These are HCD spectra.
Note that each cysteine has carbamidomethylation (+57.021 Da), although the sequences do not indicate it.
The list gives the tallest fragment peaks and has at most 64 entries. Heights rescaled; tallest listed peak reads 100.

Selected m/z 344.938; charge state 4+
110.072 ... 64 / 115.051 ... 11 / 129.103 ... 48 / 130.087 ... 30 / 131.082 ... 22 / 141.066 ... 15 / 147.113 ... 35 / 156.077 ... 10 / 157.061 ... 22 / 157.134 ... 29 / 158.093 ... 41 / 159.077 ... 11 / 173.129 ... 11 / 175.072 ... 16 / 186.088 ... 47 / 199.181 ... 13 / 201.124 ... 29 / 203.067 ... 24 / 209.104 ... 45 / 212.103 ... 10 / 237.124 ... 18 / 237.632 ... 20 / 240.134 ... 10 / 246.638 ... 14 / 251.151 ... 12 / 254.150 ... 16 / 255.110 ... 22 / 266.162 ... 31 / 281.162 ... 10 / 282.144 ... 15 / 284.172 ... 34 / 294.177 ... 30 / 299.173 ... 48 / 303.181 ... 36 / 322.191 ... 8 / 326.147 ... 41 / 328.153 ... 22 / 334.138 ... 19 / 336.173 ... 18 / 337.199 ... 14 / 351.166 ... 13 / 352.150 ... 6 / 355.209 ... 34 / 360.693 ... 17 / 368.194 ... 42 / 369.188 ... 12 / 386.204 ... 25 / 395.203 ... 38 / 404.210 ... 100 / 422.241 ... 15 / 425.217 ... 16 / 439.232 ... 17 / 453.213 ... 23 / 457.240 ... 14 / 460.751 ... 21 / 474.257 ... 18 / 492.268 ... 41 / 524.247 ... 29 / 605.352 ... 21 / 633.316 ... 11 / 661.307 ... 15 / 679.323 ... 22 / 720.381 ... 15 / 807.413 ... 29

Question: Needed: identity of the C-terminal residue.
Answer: K, lysine.

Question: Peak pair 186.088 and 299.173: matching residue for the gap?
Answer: The match is leucine or isoleucine (L/I): gap 113.085, residue mass 113.084.

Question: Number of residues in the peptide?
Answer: The peptide is 13 residues long.

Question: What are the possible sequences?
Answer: NALSALSDLHAHK
Match confidence: 99%

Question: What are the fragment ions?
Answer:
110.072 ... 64 imm(H) / 115.051 ... 11 ? / 129.103 ... 48 y(1)-H2O / 130.087 ... 30 y(1)-NH3 / 131.082 ... 22 int SA-CO / 141.066 ... 15 int SA-H2O / 147.113 ... 35 y(1) / 156.077 ... 10 ? / 157.061 ... 22 ? / 157.134 ... 29 ? / 158.093 ... 41 a(2) / 159.077 ... 11 int SA / 173.129 ... 11 int LS-CO / 175.072 ... 16 int SD-CO / 186.088 ... 47 b(2) / 199.181 ... 13 ? / 201.124 ... 29 int LS / 203.067 ... 24 int SD / 209.104 ... 45 int HA / 212.103 ... 10 ? / 237.124 ... 18 ? / 237.632 ... 20 ? / 240.134 ... 10 ? / 246.638 ... 14 y(4)²⁺ / 251.151 ... 12 int LH / 254.150 ... 16 ? / 255.110 ... 22 ? / 266.162 ... 31 y(2)-H2O / 281.162 ... 10 b(3)-H2O / 282.144 ... 15 b(3)-NH3 / 284.172 ... 34 y(2) / 294.177 ... 30 ? / 299.173 ... 48 b(3) / 303.181 ... 36 y(5)²⁺ / 322.191 ... 8 int LHA / 326.147 ... 41 ? / 328.153 ... 22 ? / 334.138 ... 19 ? / 336.173 ... 18 ? / 337.199 ... 14 y(3)-H2O / 351.166 ... 13 ? / 352.150 ... 6 ? / 355.209 ... 34 y(3) / 360.693 ... 17 y(6)²⁺ / 368.194 ... 42 b(4)-H2O / 369.188 ... 12 ? / 386.204 ... 25 b(4) / 395.203 ... 38 y(7)-H2O²⁺ / 404.210 ... 100 y(7)²⁺ / 422.241 ... 15 ? / 425.217 ... 16 ? / 439.232 ... 17 b(5)-H2O / 453.213 ... 23 int SDLH / 457.240 ... 14 b(5) / 460.751 ... 21 y(8)²⁺ / 474.257 ... 18 y(4)-H2O / 492.268 ... 41 y(4) / 524.247 ... 29 ? / 605.352 ... 21 y(5) / 633.316 ... 11 ? / 661.307 ... 15 ? / 679.323 ... 22 ? / 720.381 ... 15 y(6) / 807.413 ... 29 y(7)

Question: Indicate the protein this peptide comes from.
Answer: Hemoglobin subunit alpha (HBA1, P69905), residues 79 to 91.

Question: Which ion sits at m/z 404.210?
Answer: The signal at m/z 404.210 is annotated y(7)²⁺: the last 7 residues (SDLHAHK), charge 2+.